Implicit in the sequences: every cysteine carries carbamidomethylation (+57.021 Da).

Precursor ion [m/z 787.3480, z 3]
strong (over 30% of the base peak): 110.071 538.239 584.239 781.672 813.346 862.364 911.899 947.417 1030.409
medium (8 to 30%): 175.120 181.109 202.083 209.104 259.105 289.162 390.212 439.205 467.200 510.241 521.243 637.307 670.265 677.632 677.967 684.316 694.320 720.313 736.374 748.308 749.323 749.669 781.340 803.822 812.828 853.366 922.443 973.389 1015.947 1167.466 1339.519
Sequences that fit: {"NSGAHAVVEGVGDHGCEYMTGGR": 0.90}
Formula: C95H146N32O35S2; Error: +6.4 ppm; Matched intensity: 86%; Backbone bonds with an ion: 17 of 22; Protein match: Glutamate synthase [NADPH] large chain (gltB, P96218); Residues: 1389-1411; Species: Mycobacterium tuberculosis; Measured neutral mass: 2359.022 Da; Residues whose order the peaks leave open: N1-S2, G12-D13, C16-E17, Y18-M19
Peak labels: imm(H) = 110.071, y1+ = 175.120, AH-CO internal = 181.109, b2+ = 202.083, AH internal = 209.104, b3+ = 259.105, y3+ = 289.162, y4+ = 390.212, a5+ = 439.205, b5+ = 467.200, a6+ = 510.241, b6+ = 538.239, y10++ = 584.239, b7+ = 637.307, y12++ = 670.265, y6+ = 684.316, b15++ = 694.320, b8+ = 736.374, y14++ = 748.308, parent-H2O+++ = 781.340, parent-NH3+++ = 781.672, y15-H2O++ = 803.822, y15++ = 812.828, y16-H2O++ = 853.366, y16++ = 862.364, y17++ = 911.899, b10+ = 922.443, y18++ = 947.417, y8+ = 973.389, y19++ = 1015.947, y9+ = 1030.409, y10+ = 1167.466, y12+ = 1339.519

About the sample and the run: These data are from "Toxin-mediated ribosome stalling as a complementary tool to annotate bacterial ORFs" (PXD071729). Organism: Mycobacterium tuberculosis H37Rv. Cleavage enzyme: trypsin. Data were collected on Orbitrap Eclipse.